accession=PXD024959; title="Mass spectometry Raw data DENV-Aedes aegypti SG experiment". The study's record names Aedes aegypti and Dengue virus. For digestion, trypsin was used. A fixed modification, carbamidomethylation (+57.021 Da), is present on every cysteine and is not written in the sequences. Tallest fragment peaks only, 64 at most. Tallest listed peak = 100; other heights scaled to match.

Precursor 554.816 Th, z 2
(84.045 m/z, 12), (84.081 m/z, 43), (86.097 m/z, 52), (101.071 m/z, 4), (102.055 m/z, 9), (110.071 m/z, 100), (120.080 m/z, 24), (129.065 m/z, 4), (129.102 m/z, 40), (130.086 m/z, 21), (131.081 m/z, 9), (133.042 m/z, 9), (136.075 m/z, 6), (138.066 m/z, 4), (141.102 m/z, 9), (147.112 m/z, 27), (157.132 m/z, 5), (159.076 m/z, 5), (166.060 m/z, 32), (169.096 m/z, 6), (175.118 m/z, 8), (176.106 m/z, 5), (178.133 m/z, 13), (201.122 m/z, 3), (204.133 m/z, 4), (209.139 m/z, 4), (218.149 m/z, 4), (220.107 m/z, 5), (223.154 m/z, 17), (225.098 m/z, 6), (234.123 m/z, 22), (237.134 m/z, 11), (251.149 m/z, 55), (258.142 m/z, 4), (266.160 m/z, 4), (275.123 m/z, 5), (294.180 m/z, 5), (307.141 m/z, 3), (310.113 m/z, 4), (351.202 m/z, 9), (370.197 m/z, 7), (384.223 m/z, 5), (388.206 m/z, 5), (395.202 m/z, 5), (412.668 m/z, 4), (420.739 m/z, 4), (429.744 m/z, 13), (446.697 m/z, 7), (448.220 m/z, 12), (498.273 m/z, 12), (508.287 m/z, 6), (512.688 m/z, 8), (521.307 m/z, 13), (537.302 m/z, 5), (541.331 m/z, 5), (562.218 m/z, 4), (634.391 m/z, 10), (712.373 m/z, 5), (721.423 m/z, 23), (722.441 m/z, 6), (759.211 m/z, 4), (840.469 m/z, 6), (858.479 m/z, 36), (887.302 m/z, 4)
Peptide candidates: {"LHHSIGLGFK": "high, 99%"}
Modified residues: none
Intensity explained: 67%
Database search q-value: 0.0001
Residues whose order the peaks leave open: G6-L7
Annotated peaks:
  84.081 Imm-K-NH3
  86.097 Imm-L/I
  110.071 Imm-H
  120.080 Imm-F
  129.102 y1-H2O
  130.086 y1-NH3
  147.112 y1
  201.122 internal SI
  223.154 a2
  225.098 internal HS
  251.149 b2
  258.142 internal SIG
  275.123 internal HH
  294.180 y2
  351.202 y3
  370.197 b3-H2O
  388.206 b3
  395.202 internal HSIG
  420.739 y8-H2O++
  429.744 y8++
  498.273 y9++
  521.307 y5
  634.391 y6
  721.423 y7
  840.469 y8-H2O
  858.479 y8